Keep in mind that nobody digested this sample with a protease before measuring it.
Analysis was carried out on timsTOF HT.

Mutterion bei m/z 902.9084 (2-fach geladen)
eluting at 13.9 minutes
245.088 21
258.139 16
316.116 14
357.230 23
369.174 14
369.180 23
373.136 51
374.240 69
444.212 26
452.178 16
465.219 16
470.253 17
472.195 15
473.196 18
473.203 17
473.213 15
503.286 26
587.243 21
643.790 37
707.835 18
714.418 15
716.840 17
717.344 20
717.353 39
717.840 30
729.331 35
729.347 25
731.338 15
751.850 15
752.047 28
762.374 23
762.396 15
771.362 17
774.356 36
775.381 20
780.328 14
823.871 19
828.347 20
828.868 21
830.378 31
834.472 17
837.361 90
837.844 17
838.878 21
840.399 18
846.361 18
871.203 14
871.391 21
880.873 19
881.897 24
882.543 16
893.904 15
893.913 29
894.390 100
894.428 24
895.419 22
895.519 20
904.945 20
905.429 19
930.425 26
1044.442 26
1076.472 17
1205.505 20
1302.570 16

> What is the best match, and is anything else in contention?
GAEDVKEAEDEEEKNL (99%)

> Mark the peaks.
{"316.12": "internal-AED", "373.14": "b4", "374.24": "y3", "465.22": "b9^2", "472.20": "b5", "503.29": "y4", "587.24": "b11^2", "707.84": "y12-H2O^2", "716.84": "y12^2", "717.34": "y12^2 iso1", "717.84": "y12^2 iso2", "729.35": "b7", "774.36": "y13^2", "780.33": "b14^2", "828.35": "b15-H2O^2", "830.38": "y14-NH3^2", "837.36": "b15^2", "838.88": "y14^2", "893.90": "prec-H2O^2", "894.39": "prec-NH3^2", "1044.44": "b10", "1076.47": "y9", "1205.51": "y10"}

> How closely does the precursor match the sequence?
Calculated m/z: 902.9078; error: +0.7 ppm.

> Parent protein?
Translational activator of cytochrome c oxidase 1 (Taco1, Q8K0Z7), residues 211 to 226.

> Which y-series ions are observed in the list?
y3, y4, y9, y10, y12, y13 and y14.